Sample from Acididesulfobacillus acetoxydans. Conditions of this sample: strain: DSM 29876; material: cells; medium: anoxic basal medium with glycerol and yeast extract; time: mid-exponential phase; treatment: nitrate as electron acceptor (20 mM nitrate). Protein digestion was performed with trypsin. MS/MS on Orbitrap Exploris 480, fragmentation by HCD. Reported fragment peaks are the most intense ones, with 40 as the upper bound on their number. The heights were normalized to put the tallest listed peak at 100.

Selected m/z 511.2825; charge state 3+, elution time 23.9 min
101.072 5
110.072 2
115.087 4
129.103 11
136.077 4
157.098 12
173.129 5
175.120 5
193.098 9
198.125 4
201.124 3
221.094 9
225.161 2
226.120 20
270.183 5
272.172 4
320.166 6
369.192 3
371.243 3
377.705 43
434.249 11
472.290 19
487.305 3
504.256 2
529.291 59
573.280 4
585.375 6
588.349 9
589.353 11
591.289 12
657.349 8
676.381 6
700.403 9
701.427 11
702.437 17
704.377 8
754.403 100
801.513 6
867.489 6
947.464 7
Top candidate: RPSYSLQDITVPR - high, 99%
Modified residues: none | Formula: C67H110N20O21 | Precursor mass error: +6.7 ppm | Cleavages seen: 9 of 12 | Protein's organism: Acididesulfobacillus acetoxydans | Measured neutral mass: 1530.826 Da | Residues the ladder does not order: R1-Y4
Interpreted peaks:
  101.072 imm(Q)
  136.077 imm(Y)
  175.120 y1+
  272.172 y2+
  371.243 y3+
  472.290 y4+
  504.256 b4+
  573.280 b5-H2O+
  585.375 y5+
  591.289 b5+
  676.381 a6+
  700.403 y6+
  704.377 b6+
  947.464 b8+